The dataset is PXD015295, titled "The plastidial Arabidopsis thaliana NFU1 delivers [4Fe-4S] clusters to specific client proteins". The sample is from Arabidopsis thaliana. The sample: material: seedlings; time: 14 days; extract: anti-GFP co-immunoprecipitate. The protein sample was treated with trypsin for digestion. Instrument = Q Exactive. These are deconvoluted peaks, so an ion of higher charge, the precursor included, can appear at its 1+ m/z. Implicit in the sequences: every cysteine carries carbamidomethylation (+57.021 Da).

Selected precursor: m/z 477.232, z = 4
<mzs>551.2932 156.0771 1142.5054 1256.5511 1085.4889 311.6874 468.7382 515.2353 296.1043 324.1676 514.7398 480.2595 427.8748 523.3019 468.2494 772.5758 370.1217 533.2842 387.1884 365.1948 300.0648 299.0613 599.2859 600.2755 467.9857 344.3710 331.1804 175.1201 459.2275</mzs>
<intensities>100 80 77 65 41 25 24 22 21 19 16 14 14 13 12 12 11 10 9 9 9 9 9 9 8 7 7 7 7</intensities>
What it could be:
1) VSHVGAVGGGGGGEEKESGVH (prob. 90%)
Formula: C78H124N26O30 | Theoretical neutral mass: 1904.8977 Da | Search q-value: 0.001 | Residues the ladder does not order: V1-H3, V4-G5, G12-V20
Peak labels: y1 = 156.0771, b3 = 324.1676, int. HVGA = 365.1948, int. EEK = 387.1884, b12-H2O++ = 459.2275, b5 = 480.2595, y10++ = 514.7398, a6 = 523.3019, b6-H2O = 533.2842, b6 = 551.2932, y13++ = 600.2755, y11 = 1085.4889, y12 = 1142.5054, y14 = 1256.5511